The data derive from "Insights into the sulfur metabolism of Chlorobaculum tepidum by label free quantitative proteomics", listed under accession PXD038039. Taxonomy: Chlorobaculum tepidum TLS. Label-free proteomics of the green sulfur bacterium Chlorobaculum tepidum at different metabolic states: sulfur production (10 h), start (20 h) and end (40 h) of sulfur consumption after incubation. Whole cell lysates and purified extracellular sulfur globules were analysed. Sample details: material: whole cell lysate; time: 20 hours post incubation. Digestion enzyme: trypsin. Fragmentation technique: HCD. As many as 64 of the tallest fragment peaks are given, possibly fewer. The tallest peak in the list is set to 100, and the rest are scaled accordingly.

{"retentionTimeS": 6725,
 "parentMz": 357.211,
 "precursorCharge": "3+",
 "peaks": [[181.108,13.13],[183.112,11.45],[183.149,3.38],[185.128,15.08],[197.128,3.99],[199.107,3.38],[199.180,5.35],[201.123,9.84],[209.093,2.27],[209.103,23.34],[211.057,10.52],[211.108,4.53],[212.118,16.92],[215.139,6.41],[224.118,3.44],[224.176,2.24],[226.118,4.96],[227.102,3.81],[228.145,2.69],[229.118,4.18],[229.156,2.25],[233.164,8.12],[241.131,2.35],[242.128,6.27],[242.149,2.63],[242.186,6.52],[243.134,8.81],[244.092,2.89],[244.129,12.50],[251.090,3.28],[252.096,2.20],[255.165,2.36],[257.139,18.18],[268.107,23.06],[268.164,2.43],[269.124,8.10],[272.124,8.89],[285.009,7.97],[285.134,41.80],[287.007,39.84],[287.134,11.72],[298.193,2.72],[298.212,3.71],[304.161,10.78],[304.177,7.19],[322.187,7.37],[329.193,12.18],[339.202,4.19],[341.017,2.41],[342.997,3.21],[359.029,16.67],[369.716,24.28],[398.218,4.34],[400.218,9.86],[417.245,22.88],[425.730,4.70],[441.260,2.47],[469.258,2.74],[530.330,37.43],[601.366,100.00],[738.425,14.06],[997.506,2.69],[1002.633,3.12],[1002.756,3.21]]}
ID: ALFHAIIER
Confidence in the match: 0.99
Modified residues: none | Calculated monoisotopic mass: 1068.6080 Da | Intensity explained: 39% | Protein match: Phosphoribosylglycinamide formyltransferase (purN, Q8KFK7) | Position in protein: 21-29 | Taxon: Chlorobaculum tepidum | Measured neutral mass: 1068.611 Da
Interpreted peaks: y5 = 601.366, y4 = 530.330, y6++ = 369.716, y3 = 417.245, b2 = 185.128, y6 = 738.425, y2-NH3 = 287.134, y2 = 304.161, y3-NH3 = 400.218, internal HAI = 322.187, internal LFH = 398.218, internal AII = 298.212, b4 = 469.258, a4 = 441.260